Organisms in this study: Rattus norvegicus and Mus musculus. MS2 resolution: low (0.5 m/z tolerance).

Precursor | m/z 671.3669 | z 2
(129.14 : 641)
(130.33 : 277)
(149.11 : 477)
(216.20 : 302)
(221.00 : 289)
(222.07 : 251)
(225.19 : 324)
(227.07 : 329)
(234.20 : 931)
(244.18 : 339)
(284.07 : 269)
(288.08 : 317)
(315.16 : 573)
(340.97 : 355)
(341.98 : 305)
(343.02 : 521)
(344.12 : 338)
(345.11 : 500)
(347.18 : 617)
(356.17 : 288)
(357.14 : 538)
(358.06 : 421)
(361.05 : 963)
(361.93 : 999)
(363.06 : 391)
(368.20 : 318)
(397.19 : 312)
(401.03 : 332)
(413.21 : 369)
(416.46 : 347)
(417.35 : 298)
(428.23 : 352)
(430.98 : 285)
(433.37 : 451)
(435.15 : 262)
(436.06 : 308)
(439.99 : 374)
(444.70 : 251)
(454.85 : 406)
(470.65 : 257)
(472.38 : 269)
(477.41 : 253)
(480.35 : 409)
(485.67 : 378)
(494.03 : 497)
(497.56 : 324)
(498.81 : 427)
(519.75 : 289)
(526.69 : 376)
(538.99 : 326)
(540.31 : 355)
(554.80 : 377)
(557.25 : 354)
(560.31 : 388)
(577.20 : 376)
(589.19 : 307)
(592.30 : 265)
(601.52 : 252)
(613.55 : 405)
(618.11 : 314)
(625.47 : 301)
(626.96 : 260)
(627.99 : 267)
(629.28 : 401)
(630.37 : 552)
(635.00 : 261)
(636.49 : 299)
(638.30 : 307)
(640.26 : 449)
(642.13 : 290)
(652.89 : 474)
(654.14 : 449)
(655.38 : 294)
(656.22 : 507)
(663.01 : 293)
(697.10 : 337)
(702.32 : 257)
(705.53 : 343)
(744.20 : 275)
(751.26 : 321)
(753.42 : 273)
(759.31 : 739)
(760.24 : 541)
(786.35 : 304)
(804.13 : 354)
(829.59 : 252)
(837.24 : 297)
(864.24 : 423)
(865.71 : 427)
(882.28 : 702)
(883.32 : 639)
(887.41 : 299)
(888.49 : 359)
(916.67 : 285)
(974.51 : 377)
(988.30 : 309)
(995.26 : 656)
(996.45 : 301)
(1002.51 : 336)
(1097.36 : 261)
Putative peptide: [-17.0265]-QDLDKGLELISK 99%
Modified residues: ammonia loss on the N-terminus
Elemental formula: C59H100N14O21
Precursor mass error: +0.4 ppm
Share of listed intensity explained: 14%
Cleavages seen: 9 of 11
Observed mass: 1340.719 Da
Peak identities: [(227.07, "b2"), (234.20, "y2"), (347.18, "y3"), (589.19, "y5"), (640.26, "b6"), (702.32, "y6"), (753.42, "b7"), (759.31, "y7"), (882.28, "b8"), (887.41, "y8"), (1002.51, "y9")]